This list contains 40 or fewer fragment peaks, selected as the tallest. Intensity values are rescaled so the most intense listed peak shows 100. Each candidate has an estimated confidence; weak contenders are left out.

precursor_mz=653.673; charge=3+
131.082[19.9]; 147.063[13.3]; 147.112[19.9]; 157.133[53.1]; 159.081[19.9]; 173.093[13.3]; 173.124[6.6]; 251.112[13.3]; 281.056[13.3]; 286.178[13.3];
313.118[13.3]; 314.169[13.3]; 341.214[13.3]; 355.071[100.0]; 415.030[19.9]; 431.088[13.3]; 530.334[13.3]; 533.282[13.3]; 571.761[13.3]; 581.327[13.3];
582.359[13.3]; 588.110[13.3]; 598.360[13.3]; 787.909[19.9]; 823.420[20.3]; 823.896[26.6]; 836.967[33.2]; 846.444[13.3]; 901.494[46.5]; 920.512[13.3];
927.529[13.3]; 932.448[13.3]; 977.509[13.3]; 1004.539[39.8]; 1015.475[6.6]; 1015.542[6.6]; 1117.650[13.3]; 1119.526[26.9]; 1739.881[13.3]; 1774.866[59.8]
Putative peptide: ALEALDKVSVNNADDKEK
Match confidence: highly likely, 90%
Formula: C82H139N23O32; Share of listed intensity explained: 30%; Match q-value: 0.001; Neutral mass: 1957.997 Da; Residues the ladder does not order: A1-L2, L5-V8, V10-E17
Fragment matches: y1 147.11, a2 157.13, a3 286.18, b3 314.17, y14^2 787.91, y15^2 823.42, b9 927.53, y9-17 1015.48, y10 1119.53, y16 1774.87

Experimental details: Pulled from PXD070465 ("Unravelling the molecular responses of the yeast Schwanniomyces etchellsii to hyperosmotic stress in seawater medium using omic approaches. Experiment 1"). Sample details: organism: Schwanniomyces etchellsii; strain: CECT 11406; material: yeast cells. Digested with trypsin. Acquisition was done on TripleTOF 6600+.